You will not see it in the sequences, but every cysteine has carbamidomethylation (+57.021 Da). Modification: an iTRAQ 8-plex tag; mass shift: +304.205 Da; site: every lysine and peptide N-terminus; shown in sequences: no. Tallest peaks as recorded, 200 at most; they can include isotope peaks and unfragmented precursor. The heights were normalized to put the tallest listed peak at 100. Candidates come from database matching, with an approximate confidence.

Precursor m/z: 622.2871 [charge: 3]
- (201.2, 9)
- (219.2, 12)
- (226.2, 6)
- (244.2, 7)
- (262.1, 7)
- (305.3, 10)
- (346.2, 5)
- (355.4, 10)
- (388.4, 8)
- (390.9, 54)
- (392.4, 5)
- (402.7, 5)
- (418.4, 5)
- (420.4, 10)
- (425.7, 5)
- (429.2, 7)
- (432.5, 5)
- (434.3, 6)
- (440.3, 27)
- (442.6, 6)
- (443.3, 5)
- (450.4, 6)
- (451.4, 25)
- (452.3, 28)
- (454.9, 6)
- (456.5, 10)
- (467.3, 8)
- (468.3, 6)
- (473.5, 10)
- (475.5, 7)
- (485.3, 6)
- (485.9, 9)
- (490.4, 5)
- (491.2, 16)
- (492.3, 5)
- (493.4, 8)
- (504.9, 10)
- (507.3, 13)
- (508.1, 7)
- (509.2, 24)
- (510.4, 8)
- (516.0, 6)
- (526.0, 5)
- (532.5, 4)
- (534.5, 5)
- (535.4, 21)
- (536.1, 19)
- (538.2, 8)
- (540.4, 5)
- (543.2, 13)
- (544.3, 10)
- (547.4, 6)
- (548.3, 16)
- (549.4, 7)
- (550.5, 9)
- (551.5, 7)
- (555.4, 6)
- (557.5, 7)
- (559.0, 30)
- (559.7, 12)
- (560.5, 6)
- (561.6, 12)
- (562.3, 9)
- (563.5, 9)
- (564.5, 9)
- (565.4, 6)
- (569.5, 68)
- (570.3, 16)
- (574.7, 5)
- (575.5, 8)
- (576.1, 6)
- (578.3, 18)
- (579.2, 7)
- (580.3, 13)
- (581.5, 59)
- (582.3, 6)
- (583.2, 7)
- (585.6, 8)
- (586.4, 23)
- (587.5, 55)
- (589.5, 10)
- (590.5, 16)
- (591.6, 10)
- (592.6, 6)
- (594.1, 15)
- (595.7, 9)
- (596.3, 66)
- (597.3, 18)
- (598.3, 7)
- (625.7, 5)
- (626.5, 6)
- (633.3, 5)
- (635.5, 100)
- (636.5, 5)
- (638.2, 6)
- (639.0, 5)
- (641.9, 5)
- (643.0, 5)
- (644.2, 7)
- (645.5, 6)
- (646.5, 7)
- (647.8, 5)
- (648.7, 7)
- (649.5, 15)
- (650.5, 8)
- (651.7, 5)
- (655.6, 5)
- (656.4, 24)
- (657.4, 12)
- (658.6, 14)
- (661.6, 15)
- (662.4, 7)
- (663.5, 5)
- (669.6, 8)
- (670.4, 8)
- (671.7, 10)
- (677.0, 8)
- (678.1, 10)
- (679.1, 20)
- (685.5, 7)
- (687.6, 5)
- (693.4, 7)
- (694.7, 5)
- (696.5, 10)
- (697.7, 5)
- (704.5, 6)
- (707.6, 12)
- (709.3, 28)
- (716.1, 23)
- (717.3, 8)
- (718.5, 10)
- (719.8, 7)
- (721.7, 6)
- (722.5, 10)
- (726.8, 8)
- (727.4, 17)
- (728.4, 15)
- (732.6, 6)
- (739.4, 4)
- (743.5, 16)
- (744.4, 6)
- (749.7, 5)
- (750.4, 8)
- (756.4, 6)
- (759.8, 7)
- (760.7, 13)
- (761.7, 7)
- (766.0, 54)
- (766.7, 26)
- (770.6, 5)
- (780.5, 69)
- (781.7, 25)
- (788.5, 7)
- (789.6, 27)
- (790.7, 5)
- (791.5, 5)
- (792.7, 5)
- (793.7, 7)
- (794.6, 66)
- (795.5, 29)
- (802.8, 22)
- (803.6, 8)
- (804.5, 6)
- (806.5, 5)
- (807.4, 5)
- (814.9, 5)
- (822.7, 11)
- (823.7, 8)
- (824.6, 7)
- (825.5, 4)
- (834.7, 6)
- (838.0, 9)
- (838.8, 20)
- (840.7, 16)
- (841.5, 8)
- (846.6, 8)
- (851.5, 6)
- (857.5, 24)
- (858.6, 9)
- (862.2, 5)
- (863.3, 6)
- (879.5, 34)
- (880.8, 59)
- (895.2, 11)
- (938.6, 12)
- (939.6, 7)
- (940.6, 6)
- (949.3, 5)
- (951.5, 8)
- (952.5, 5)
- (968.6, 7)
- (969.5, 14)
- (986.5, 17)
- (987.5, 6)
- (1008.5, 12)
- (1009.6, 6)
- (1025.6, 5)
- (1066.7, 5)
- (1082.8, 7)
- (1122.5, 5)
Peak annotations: {"635.5": "b8^2+", "780.5": "b4", "596.3": "y5", "581.5": "b2", "880.8": "b12^2+", "390.9": "b4^2+", "879.5": "b5", "709.3": "b3", "452.3": "b1", "781.7": "b4 isotope", "509.2": "y4", "857.5": "y7", "802.8": "b11^2+", "679.1": "b9^2+", "597.3": "y5 isotope", "986.5": "y8", "743.5": "y6", "543.2": "y9^2+", "707.6": "y12^2+", "1008.5": "b6", "504.9": "b6^2+", "858.6": "y7 isotope", "510.4": "y4 isotope", "262.1": "y2", "987.5": "y8 isotope", "744.4": "y6 isotope", "1009.6": "b6 isotope", "1122.5": "b7"}
Likeliest peptide: M[+15.9949]EQAVENFSCSRS (prob. 99%)
Modified residues: oxidation on M1
Calculated mass: 1863.8398 Da
Error: -0.2 ppm
Intensity explained: 30%
Source protein: ATPase family AAA domain-containing protein 2 (Atad2, A0A8I5ZNS1)
Measured neutral mass: 1863.839 Da
Order not fixed by the main ion series: C10-S11

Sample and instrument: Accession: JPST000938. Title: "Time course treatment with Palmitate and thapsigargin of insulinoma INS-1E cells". Derived from Rattus rattus. Sample details: material: INS-1E insulinoma cells; strain: INS-1E. The digesting enzyme was trypsin. Precursors were fragmented using CID; instrument: LTQ Orbitrap Velos. Fragment masses are of low resolution, good to about 0.5 m/z.